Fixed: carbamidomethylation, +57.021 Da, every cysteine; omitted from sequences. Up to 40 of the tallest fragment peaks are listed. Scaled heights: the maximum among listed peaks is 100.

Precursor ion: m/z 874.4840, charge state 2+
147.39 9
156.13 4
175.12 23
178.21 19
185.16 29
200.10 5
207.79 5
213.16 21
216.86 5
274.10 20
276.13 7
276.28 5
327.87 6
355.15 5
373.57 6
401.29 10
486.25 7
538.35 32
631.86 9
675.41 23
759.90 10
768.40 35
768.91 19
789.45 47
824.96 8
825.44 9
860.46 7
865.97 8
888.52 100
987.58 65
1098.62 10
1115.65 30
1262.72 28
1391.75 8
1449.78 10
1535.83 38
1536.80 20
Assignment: VLSGEFQVVNHHLLR (confidence 0.99)
Mods: none | Formula: C79H126N24O21 | Error: +0.3 ppm | Matched intensity: 82% | Bond coverage: 12 of 14 | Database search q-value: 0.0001 | Neutral mass: 1746.953 Da | Residues whose order the peaks leave open: S3-G4
Fragment assignments:
mz,ion
175.12,y1
185.16,a2
213.16,b2
274.10,int(SGE)
276.13,int(FQ)
401.29,y3
486.25,b5
538.35,y4
631.86,y10^2+
675.41,y5
759.90,y13-NH3^2+
768.40,y13^2+
789.45,y6
824.96,y14^2+
860.46,b8
865.97,precursor-NH3^2+
888.52,y7
987.58,y8
1098.62,y9-NH3
1115.65,y9
1262.72,y10
1391.75,y11
1535.83,y13

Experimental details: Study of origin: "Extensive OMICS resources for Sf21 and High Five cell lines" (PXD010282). Species in the dataset: Spodoptera frugiperda and Trichoplusia ni. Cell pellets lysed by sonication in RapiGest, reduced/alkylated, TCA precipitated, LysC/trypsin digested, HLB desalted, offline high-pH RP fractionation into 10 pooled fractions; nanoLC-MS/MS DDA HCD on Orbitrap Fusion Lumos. Recorded for this sample: strain: High Five; material: cells; extract: tryptic peptides, high pH reversed-phase prefractionated; method: MaxQuant Andromeda peak list, HCD FTMS. Proteolytic enzyme: trypsin. Processing: isotope clusters collapsed and converted to charge 1; other peaks left as measured.